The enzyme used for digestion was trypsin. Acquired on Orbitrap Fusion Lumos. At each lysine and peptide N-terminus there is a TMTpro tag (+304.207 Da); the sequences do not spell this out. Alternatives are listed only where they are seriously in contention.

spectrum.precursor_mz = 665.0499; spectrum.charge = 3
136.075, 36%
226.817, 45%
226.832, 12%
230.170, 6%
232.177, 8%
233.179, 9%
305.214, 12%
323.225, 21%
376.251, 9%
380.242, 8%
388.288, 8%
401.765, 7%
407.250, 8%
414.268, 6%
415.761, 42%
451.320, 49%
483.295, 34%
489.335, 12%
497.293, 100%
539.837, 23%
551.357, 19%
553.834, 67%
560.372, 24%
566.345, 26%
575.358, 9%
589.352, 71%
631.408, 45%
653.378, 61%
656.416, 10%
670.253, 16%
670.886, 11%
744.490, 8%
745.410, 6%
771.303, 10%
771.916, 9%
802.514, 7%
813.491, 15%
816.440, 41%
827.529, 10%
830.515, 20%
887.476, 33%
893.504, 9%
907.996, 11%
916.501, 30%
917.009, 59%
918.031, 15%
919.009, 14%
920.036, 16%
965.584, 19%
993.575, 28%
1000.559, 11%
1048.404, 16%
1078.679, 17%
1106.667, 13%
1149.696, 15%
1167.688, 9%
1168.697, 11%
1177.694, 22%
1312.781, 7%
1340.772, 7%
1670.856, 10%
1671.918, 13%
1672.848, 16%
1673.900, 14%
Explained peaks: y1 451.320; y2 566.345; y3 653.378; y4 816.440; y5 887.476; y6 1000.559; b2 575.358; b4++ 380.242; b5 830.515; b5++ 415.761; b6 993.575; b6++ 497.293; b7 1106.667; b7++ 553.834; b8 1177.694; b8++ 589.352; b9 1340.772; b9++ 670.886; b11++ 771.916; b5-NH3 813.491; b5-NH3++ 407.250; a6 965.584; imm(Y) 136.075; whole tag 305.214
Candidate sequences:
  RNALAYLAYSDK, 99%
Modified residues: only the fixed ones
Chemical formula: C78[13C]14H147N19[15N]4O25
Matched intensity: 53%
Precursor neutral mass: 1992.128 Da
Order not shown by the fragments: R1-N2, A3-L4